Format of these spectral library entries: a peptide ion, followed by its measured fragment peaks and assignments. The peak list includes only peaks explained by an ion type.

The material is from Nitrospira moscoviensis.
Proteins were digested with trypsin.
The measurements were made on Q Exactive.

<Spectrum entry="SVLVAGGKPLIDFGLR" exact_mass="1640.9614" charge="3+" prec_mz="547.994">
<peak_mz>120.080 159.112 175.118 187.107 243.144 282.183 300.192 492.289 607.314 622.358 720.404 833.478 930.535 1172.682</peak_mz>
<intensity>33 65 13 58 9 6 21 31 12 13 9 10 100 6</intensity>
<ion>"F immonium" "a2" "y1" "b2" "internal GGK" "b3-H2O" "b3" "y4" "y5" "y12 2+" "y6" "y7" "y8" "y11"</ion>
</Spectrum>
Match probability: 99%

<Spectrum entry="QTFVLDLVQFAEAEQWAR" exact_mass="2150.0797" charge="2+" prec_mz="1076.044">
<peak_mz>175.118 212.102 213.157 219.148 230.112 246.156 247.144 249.122 328.186 359.171 360.156 377.182 458.241 459.221 476.251 560.294 572.308 686.351 689.326 760.373 889.406 960.455 1107.512 1218.552 1235.574 1334.660 1447.724 1562.743 1675.850 1774.885</peak_mz>
<intensity>36 38 13 17 47 12 11 23 26 35 15 39 13 61 24 36 22 38 13 54 23 40 54 38 100 68 33 69 55 22</intensity>
<ion>"y1" "b2-H2O" "internal VL" "internal FV-CO" "b2" "y2" "internal FV" "internal TF" "internal VLD" "b3-H2O" "b3-NH3" "b3" "b4-H2O" "b4-NH3" "b4" "y4" "b5-NH3" "b6-H2O" "y5" "y6" "y7" "y8" "y9" "y10-NH3" "y10" "y11" "y12" "y13" "y14" "y15"</ion>
</Spectrum>
Match probability: 99%

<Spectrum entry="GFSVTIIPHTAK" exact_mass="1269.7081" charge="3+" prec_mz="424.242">
<peak_mz>110.071 120.080 129.102 130.086 147.112 177.101 205.096 274.118 288.153 301.186 319.197 327.200 333.695 336.167 456.253 535.297 553.307 666.384 880.508</peak_mz>
<intensity>9 100 8 7 10 49 9 6 5 3 9 28 3 4 6 7 35 11 5</intensity>
<ion>"H immonium" "F immonium" "y1-H2O" "y1-NH3" "y1" "a2" "b2" "b3-H2O" "internal SVT" "y3-H2O" "y3" "y9 3+" "y6 2+" "internal PHT" "y4" "y5-H2O" "y5" "y6" "y8"</ion>
</Spectrum>
Match probability: 99%